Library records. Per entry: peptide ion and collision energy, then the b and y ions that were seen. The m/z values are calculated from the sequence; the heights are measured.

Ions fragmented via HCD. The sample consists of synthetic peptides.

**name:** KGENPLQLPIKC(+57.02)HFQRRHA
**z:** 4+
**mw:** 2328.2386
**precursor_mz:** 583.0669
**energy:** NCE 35
#m/z (Th)	norm. int.	ion
725.386	100	y11++
429.209	30	b4
845.957	22	y13++
639.346	21	b6
620.317	19	y9++
767.405	17	b7
781.928	17	y12++
483.926	15	y11+++
526.262	13	b5
676.859	12	y10++
951.502	8	y7
689.879	7	b12++
556.270	6	y8++
227.114	4	y2
320.177	4	b6++
667.375	4	y5
263.635	3	b5++
315.166	3	b3
476.255	3	y7++
634.353	3	y15+++
880.489	3	b8
186.124	2	b2
734.388	2	y18+++
902.499	2	y14++
951.026	2	y15++
384.206	1	b7++
$$$$

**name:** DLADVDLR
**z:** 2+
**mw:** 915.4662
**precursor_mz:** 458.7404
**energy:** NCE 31
#m/z (Th)	norm. int.	ion
688.362	100	y6
288.203	87	y2
229.118	40	b2
617.325	40	y5
502.298	28	y4
175.119	10	y1
403.230	10	y3
300.155	5	b3
$$$$

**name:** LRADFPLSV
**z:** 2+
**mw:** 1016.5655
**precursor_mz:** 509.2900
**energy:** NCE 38
#m/z (Th)	norm. int.	ion
603.325	100	b5
456.257	70	b4
205.118	40	y2
118.086	20	y1
813.462	18	b7
700.378	7	b6
350.692	4	b6++
270.192	3	b2
900.494	3	b8
302.166	1	b5++
341.230	1	b3
415.255	1	y4
$$$$

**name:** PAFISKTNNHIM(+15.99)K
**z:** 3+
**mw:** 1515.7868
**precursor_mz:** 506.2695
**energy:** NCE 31
#m/z (Th)	norm. int.	ion
674.856	100	y11++
710.374	92	y12++
169.097	89	b2
147.113	67	y1
544.779	47	y9++
601.322	42	y10++
316.166	32	b3
294.148	31	y2
1088.552	23	y9
873.425	21	y7
501.263	20	y8++
555.788	17	b10++
544.291	13	y4
658.334	12	y5
407.232	11	y3
437.216	8	y7++
429.250	7	b4
$$$$

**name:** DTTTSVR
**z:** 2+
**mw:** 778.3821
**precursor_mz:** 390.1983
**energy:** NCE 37
#m/z (Th)	norm. int.	ion
175.119	100	y1
563.315	64	y5
462.267	63	y4
361.219	52	y3
274.187	15	y2
217.082	9	b2
$$$$